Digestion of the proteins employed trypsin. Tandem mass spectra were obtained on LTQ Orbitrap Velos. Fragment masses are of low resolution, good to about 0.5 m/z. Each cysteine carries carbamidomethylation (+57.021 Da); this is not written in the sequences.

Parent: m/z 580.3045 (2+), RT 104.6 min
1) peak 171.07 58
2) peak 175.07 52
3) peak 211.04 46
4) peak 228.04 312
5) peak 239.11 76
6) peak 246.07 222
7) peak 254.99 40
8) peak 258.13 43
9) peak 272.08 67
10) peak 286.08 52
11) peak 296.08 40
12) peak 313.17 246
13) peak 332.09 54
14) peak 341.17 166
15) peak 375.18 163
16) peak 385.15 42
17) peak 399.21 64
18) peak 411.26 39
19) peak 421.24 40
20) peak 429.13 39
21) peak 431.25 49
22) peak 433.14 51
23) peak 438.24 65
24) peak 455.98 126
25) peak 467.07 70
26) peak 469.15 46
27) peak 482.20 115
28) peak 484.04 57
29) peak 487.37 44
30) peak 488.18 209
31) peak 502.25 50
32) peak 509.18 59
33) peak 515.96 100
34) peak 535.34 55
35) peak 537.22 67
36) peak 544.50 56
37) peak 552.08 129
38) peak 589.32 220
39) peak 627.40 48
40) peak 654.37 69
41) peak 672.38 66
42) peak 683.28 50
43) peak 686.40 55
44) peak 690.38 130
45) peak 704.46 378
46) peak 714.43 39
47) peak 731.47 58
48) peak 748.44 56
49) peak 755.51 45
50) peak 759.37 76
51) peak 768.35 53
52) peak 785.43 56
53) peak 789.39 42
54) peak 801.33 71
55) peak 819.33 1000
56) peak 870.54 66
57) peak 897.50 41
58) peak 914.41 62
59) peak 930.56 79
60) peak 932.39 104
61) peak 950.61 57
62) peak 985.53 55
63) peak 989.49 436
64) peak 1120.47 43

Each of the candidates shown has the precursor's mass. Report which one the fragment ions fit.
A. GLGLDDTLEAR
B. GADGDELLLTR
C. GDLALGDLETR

Answer: A

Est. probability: 0.99
Assigned peaks:
- y_7, 819.33
- y_9, 989.49
- y_6, 704.46
- b_3, 228.04
- a_4, 313.17
- y_2, 246.07
- y_5, 589.32
- y_4, 488.18
- b_4, 341.17
- y_3, 375.18
- y_10++, 552.08
- y_8, 932.39
- y_7-H2O, 801.33
- b_7, 672.38
- b_5-H2O, 438.24
- b_2, 171.07
- b_8, 785.43
- b_10, 985.53
- y_1, 175.07